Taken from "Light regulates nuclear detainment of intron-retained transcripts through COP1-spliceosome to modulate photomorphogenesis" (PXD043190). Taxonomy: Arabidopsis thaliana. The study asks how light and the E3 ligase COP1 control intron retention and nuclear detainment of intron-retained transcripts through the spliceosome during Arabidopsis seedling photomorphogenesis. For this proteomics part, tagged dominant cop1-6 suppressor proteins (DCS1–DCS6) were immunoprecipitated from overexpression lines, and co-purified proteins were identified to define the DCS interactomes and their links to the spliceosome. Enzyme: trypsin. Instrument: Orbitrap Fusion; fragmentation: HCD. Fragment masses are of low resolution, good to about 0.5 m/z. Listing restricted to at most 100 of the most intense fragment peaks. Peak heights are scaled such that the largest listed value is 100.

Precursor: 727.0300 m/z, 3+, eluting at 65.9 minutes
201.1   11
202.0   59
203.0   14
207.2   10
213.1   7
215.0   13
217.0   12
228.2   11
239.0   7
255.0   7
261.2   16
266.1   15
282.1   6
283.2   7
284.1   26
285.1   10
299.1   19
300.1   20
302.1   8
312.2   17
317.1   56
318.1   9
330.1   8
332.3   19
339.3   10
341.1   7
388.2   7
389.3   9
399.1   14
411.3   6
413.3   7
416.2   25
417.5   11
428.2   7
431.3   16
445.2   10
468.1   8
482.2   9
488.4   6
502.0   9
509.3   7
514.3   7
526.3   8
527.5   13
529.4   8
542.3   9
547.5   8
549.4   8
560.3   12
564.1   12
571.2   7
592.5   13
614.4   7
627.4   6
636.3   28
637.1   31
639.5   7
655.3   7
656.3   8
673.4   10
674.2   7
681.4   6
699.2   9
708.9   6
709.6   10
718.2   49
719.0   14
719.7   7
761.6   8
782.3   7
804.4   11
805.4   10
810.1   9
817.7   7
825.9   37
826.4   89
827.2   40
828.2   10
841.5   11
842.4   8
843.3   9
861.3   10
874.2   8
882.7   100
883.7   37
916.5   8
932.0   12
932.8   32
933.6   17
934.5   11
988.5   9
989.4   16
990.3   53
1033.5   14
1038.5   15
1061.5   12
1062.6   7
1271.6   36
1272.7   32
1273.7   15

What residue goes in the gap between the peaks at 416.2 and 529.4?
Here the gap is 113.2, a match for leucine or isoleucine (L/I) with its residue mass of 113.1.

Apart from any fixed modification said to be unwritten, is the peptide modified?
No.

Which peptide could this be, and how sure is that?
NSDVISEYPLKEMLEFHK, probability 0.99

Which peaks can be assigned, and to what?
ion	m/z
y_2 +HK	284.1
y_3 +F	431.3
y_4 +E	560.3
y_5 +L	673.4
y_6 +M	804.4
y_7 +E	933.6
y_8 +K	1061.5
y_10 +PL	1271.6
y_10 2+	636.3
y_11 2+ +Y	718.2
y_12 2+ +E	782.3
y_13 2+ +S	825.9
y_14 2+ +I	882.7
y_15 2+ +V	932.0
y_16 2+ +D	989.4
b_2 +NS	202.0
b_3 +D	317.1
b_4 +V	416.2
b_5 +I	529.4
y_2-H2O	266.1
y_3-H2O	413.3
y_4-H2O	542.3
y_5-H2O	655.3
y_5-NH3	656.3
y_7-NH3	916.5
y_10-H2O 2+	627.4
y_11-H2O 2+	708.9
b_3-H2O	299.1
b_3-NH3	300.1
b_4-NH3	399.1
a_4	388.2
y_7 isotope	934.5
y_8 isotope	1062.6
y_10 isotope	1272.7

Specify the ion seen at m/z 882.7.
The annotation at m/z 882.7 is y_14 2+, which stands for the last 14 residues (ISEYPLKEMLEFHK), charge 2+.